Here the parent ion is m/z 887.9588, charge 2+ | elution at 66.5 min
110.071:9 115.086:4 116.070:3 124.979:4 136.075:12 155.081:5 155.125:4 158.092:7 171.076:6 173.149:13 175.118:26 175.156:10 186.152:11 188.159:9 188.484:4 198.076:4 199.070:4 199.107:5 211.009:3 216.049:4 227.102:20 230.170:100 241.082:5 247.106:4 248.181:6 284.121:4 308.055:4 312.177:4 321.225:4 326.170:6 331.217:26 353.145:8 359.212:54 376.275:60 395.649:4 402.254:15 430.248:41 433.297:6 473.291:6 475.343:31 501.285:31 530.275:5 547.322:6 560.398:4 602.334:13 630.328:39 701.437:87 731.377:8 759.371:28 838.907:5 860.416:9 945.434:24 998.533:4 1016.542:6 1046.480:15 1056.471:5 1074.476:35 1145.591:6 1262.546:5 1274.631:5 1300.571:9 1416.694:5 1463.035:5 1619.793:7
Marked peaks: {"199.107": "int. EP-CO", "227.102": "int. EP", "230.170": "tag ion", "284.121": "int. GEP", "326.170": "int. PEV", "331.217": "a(1)", "359.212": "b(1)", "376.275": "y(1)", "402.254": "a(2)", "430.248": "b(2)", "473.291": "a(3)", "475.343": "y(2)", "501.285": "b(3)", "602.334": "a(4)", "630.328": "b(4)", "701.437": "y(4)", "731.377": "a(5)", "759.371": "b(5)", "945.434": "b(7)", "998.533": "y(7)-H2O", "1016.542": "y(7)", "1046.480": "a(8)", "1056.471": "b(8)-H2O", "1074.476": "b(8)", "1145.591": "y(8)", "1274.631": "y(9)", "1300.571": "b(10)", "1416.694": "y(11)"}
Sequence: (+229.16)-EAAEEEGEPEVK(+229.16) [99%]
Modifications: a TMT 6/10/11-plex tag on the N-terminus and a TMT 6/10/11-plex tag on K12
Calculated mass: 1773.9038 Da
Matched intensity: 75%
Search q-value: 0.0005
Taxon: Homo sapiens
Precursor neutral mass: 1773.903 Da

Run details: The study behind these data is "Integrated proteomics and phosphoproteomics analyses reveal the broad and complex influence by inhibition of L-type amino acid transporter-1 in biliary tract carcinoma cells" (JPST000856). The sample material stems from Homo sapiens. The sample: strain: KKU-055; material: biliary tract cancer cells; extract: whole proteome. Proteolytic enzyme: trypsin. The experiment used Q Exactive as its mass spectrometer.